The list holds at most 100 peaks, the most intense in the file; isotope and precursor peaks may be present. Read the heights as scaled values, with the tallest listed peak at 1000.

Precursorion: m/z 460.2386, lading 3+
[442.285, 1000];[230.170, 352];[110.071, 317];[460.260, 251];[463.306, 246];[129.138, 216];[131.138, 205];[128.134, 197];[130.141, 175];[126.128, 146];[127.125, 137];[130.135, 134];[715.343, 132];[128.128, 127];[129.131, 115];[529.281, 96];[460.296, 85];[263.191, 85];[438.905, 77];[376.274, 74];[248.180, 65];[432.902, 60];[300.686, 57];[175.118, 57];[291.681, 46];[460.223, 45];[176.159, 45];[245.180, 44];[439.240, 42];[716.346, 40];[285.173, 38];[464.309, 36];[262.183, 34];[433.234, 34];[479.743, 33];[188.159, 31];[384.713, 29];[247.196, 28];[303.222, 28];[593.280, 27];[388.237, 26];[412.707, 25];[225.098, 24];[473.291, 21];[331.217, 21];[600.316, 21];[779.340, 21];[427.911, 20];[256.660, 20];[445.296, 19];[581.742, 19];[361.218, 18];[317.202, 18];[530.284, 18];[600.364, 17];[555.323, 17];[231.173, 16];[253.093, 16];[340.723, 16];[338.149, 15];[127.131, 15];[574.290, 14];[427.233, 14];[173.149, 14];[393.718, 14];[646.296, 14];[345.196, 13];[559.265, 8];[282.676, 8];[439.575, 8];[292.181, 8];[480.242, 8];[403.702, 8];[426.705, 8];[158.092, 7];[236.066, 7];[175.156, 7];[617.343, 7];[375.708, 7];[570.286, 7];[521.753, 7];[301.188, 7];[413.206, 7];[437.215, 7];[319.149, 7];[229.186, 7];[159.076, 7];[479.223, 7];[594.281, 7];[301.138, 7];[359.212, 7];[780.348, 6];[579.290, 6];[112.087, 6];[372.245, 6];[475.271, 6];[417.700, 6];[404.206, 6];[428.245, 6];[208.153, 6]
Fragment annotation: 376.274 [y1 +K[TMT6plex]]; 463.306 [y2 +S]; 600.364 [y3 +H]; 300.686 [y3++]; 393.718 [y5++ +AD]; 331.217 [b1 +[TMT6plex]-T]; 593.280 [b3 +M[Oxidation]D]; 779.340 [b5 +AD]; 445.296 [y2-H2O]; 291.681 [y3-H2O++]; 384.713 [y5-H2O++]; 529.281 [b3-CH4SO]; 600.316 [b4-CH4SO]; 715.343 [b5-CH4SO]; 303.222 [a1]; 438.905 [precursor-CH4SO+++]; 110.071 [H immonium]; 230.170 [intact tag]; 126.128 [tag reporter]; 127.125 [tag reporter]; 127.131 [tag reporter]; 128.128 [tag reporter]; 128.134 [tag reporter]; 129.131 [tag reporter]; 129.138 [tag reporter]; 130.135 [tag reporter]; 130.141 [tag reporter]; 131.138 [tag reporter]; 231.173 [intact tag iso1]; 292.181 [y3-H2O++ iso1]; 301.188 [y3++ iso1]; 439.240 [precursor-CH4SO+++ iso1]; 439.575 [precursor-CH4SO+++ iso2]; 464.309 [y2 iso1]; 530.284 [b3-CH4SO iso1]; 594.281 [b3 iso1]; 716.346 [b5-CH4SO iso1]; 780.348 [b5 iso1]
Putative peptide: [TMT6plex]-TM[Oxidation]DADHSK[TMT6plex]
Conf.: 0.99
Runners-up: none found
Modifications: a TMT 6/10/11-plex tag on the N-terminus, oxidation on M2 and a TMT 6/10/11-plex tag on K8; Formula: C51[13C]8H97N13[15N]2O20S; Intensity explained: 57%; Cleavages seen: 5 of 7; From protein: Mediator of RNA polymerase II transcription subunit 24 (Med24, Q99K74); Residues: 421-428

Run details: In terms of species, the sample is from Mus musculus. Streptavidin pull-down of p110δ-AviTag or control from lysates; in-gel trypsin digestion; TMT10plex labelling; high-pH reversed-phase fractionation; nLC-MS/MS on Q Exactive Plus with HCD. Recorded for this sample: material: CD4+ T cell blasts; extract: streptavidin affinity purification; mixed: p110δ-AviTag vs control pull-down, unstimulated vs TCR-stimulated. Protease used: trypsin. Acquisition details: instrument Q Exactive Plus, fragmentation HCD.